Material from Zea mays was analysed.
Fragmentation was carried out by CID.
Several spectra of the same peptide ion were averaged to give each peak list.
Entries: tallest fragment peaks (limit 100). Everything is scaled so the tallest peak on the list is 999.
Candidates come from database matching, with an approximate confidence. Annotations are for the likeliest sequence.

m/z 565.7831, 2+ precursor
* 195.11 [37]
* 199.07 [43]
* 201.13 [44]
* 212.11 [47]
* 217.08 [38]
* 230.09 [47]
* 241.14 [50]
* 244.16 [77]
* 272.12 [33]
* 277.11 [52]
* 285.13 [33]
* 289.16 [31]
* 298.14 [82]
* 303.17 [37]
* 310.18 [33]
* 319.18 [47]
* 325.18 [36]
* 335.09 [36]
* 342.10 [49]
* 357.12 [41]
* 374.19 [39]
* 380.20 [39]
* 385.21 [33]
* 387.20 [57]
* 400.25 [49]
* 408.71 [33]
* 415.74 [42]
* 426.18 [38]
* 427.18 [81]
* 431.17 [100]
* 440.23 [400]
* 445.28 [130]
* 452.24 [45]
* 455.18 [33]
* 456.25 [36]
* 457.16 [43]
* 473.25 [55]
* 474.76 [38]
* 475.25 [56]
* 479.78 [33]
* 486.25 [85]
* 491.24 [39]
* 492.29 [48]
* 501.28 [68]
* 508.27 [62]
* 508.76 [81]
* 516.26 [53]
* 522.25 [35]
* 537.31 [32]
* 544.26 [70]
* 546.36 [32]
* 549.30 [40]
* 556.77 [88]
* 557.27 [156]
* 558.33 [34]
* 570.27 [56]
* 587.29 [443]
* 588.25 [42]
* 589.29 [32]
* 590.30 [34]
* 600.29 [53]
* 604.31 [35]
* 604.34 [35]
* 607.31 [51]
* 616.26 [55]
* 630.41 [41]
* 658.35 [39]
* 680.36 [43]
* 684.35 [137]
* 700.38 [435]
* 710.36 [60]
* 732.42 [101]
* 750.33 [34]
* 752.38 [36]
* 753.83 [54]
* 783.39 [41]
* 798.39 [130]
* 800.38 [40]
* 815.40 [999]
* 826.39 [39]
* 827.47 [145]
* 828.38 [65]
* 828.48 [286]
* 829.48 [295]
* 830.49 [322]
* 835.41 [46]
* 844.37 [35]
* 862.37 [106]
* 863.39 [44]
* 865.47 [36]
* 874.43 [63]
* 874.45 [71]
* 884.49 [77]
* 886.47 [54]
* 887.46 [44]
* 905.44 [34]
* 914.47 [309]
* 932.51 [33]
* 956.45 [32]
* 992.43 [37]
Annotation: y2 +QR (303.17), y3 +H (440.23), y4 +F (587.29), y5 +L (700.38), y6 +D (815.40), y7 +V (914.47), y8^2+ +T (508.27), b2 +DT (217.08), b4 +VD (431.17), b5 +L (544.26), b7 +FH (828.38), b8 +Q (956.45), y4-NH3 (570.27), y6-NH3 (798.39), b2-H2O (199.07), b3-H2O (298.14), a5 (516.26), a7 (800.38), parent-H2O^2+ (556.77), parent-NH3^2+ (557.27), int(FH) (285.13), int(VDLF) (475.25)
Peptide matches: {"DTVDLFHQR": "near certain"}
Elemental formula: C49H75N15O16
Calculated mass: 1129.5516 Da
Cleavages seen: 8 of 8
Residues the ladder does not order: none